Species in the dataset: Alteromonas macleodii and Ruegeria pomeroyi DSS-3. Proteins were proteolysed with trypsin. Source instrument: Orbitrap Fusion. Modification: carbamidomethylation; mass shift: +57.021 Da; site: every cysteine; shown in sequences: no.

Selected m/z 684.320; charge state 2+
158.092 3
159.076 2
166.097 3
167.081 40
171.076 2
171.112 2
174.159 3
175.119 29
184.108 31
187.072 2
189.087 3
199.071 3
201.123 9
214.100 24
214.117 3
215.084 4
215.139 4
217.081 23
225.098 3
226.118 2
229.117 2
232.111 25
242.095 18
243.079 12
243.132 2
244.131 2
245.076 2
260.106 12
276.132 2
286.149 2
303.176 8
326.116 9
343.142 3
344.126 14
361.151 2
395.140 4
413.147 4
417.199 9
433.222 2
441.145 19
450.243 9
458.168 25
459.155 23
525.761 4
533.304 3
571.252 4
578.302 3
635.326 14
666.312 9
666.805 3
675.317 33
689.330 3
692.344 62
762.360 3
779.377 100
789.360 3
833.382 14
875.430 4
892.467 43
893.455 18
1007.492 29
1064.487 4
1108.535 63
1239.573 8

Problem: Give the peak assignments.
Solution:
- 779.377: y7
- 1108.535: y10
- 692.344: y6
- 892.467: y8
- 675.317: prec-H2O²⁺
- 1007.492: y9
- 175.119: y1
- 232.111: a2
- 458.168: b4-H2O
- 459.155: b4-NH3
- 217.081: int(TD)
- 242.095: b2-H2O
- 344.126: b3-NH3
- 635.326: y5
- 260.106: b2
- 243.079: b2-NH3
- 450.243: y3
- 201.123: int(LS)
- 417.199: int(TDLS)
- 303.176: y2
- 1239.573: y11
- 571.252: b5-H2O
- 875.430: y8-NH3
- 343.142: b3-H2O
- 199.071: int(TD-H2O)
- 762.360: y7-NH3
- 158.092: y1-NH3
- 578.302: y4
- 189.087: int(TD-CO)
- 229.117: int(DL)
- 286.149: y2-NH3
- 433.222: y3-NH3
- 361.151: b3
- 276.132: int(QF)

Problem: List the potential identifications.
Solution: {"QMTDLSGGQFQR": 0.99}